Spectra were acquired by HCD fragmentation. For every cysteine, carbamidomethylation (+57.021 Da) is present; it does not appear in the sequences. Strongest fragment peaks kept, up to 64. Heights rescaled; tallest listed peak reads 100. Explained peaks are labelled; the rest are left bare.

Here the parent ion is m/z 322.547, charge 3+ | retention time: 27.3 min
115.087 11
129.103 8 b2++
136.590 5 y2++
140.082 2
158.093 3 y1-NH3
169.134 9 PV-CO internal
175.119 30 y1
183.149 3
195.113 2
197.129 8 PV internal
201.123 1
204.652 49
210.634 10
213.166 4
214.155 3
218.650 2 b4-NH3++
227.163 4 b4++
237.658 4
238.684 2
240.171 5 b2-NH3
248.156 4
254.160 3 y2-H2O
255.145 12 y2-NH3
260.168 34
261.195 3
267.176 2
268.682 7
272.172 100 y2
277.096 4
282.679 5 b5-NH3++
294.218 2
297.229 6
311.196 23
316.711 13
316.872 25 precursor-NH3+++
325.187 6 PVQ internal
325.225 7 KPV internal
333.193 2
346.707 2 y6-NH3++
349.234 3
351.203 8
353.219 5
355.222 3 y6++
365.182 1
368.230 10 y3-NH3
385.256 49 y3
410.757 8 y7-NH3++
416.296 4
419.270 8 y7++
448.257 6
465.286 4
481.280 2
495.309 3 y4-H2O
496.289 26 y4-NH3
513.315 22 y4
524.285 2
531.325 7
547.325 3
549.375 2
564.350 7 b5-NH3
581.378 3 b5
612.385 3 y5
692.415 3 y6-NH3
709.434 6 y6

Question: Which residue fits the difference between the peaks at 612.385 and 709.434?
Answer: Between the peaks lies a gap of 97.049, matching proline (P), for which the residue mass is 97.053.

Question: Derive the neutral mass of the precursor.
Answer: Subtract 1.00728 from the m/z and multiply the result by 3: 964.619 Da.

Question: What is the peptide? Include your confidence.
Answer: KKPVQLPR
Confidence in the match: 0.99

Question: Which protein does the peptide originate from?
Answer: Cyclin-dependent kinase 8 (CDK8, P49336), residues 118 to 125.

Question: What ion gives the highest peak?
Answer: The identity of the m/z 272.172 peak is y2: the last 2 residues (PR), charge 1+.

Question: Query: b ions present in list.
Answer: b2, b4 and b5.